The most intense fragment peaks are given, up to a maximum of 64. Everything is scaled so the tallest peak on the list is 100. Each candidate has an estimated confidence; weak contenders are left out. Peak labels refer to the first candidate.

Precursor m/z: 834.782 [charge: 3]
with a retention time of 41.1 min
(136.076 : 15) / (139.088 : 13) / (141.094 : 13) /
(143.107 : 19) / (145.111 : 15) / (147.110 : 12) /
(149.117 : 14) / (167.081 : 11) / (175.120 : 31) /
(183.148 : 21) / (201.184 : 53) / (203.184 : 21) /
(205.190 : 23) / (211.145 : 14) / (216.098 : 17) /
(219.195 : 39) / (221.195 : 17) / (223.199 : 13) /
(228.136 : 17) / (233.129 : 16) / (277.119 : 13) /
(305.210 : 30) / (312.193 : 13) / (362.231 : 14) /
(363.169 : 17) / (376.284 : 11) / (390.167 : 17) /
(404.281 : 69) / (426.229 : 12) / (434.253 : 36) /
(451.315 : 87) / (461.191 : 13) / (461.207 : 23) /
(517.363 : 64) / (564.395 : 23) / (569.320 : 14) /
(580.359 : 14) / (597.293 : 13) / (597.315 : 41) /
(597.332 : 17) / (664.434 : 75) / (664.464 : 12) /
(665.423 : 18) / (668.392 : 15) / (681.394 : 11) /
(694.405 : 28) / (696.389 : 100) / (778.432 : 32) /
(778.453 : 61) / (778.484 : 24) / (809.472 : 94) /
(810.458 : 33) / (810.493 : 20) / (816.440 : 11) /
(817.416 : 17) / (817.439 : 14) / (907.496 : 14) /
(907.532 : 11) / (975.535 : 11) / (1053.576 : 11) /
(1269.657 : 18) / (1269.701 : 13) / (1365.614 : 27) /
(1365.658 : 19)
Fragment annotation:
136.08 immonium Y
305.21 whole tag
434.25 b1
451.32 y1
569.32 a2
580.36 y2
597.32 b2
668.39 a3
681.39 y3
696.39 b3
778.45 y4
809.47 b4
907.50 y5
975.54 b6-H2O
1269.66 b8
Hits:
1) (itraq8)-EYVLPSFEVQVEPTEK(itraq8) (0.90)
Chemical formula: C101[13C]14H180N24[15N]2O35
Intensity explained: 35%
Backbone bonds with an ion: 10 of 15
Source protein: Complement C3 (C3, A0ABI8ASK7)
Location: 226-241
Residues the ladder does not order: P5-E8, V9-V11

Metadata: The sample analysed here came from Felis catus. Peptides were produced with trypsin as the protease. MS used: TripleTOF 5600.